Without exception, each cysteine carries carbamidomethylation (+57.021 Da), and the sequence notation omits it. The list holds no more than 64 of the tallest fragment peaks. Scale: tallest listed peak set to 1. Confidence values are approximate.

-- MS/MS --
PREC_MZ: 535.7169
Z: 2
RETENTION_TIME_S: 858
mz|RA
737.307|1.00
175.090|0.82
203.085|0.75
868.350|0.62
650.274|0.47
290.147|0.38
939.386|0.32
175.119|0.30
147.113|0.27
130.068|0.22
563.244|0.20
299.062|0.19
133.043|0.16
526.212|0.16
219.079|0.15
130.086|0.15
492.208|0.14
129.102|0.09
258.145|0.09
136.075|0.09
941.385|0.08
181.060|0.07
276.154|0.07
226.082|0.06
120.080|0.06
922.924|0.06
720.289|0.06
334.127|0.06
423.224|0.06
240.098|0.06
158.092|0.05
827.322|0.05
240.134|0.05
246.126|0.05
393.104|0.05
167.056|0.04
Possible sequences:
  MAMSSASDDR: firm
Modifications: none | Molecular formula: C39H67N13O18S2 | Calculated mass: 1069.4168 Da | Bonds covered: 8 of 9 | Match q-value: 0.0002 | Residues whose order the peaks leave open: S7-D8
Annotated peaks: y1 at 175.119; y2 at 290.147; y4 at 492.208; y5 at 563.244; y6 at 650.274; y7 at 737.307; y8 at 868.350; y9 at 939.386; b2 at 203.085; b3 at 334.127; y1-17 at 158.092; y7-17 at 720.289; a2 at 175.090; internal-MS at 219.079

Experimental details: Biological source: Canis lupus familiaris. Sample conditions: strain: MDCK; material: small extracellular vesicles (100,000 g pellet) from conditioned medium; medium: culture medium without fetal bovine serum. Protease for the digest: trypsin. The peptides were measured on Q Exactive.